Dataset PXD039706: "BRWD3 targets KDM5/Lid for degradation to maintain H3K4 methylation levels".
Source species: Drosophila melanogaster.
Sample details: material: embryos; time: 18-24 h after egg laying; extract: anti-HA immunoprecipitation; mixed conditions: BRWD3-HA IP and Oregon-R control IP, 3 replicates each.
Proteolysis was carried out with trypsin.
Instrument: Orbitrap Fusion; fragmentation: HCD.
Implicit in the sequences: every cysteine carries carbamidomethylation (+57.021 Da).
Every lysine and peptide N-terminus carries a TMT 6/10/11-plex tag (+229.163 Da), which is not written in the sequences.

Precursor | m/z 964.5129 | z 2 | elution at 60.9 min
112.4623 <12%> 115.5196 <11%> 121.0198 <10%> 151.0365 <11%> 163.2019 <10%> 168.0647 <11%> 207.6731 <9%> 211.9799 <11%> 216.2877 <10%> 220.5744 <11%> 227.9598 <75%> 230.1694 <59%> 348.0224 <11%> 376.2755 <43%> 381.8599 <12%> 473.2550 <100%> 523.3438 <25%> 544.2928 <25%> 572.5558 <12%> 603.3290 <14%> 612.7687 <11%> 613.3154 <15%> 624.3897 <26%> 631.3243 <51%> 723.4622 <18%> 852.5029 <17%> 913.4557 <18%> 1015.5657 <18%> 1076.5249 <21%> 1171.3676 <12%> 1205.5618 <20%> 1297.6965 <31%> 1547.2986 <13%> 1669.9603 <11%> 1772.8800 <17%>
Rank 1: GADASPQGYEVTFK (very strong)
Modifications: only the fixed ones
Calculated monoisotopic mass: 1927.0093 Da
Backbone bonds with an ion: 9 of 13
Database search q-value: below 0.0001
Protein's organism: Drosophila melanogaster
Observed mass: 1927.011 Da
Stretches of unproven order: G1-D3, P6-G8
Ions assigned: 230.17 cleaved tag; 376.28 y1; 473.26 b3; 523.34 y2; 544.29 b4; 603.33 a5; 613.32 b5-H2O; 624.39 y3; 631.32 b5; 723.46 y4; 852.50 y5; 913.46 b8; 1015.57 y6; 1076.52 b9; 1205.56 b10; 1297.70 y9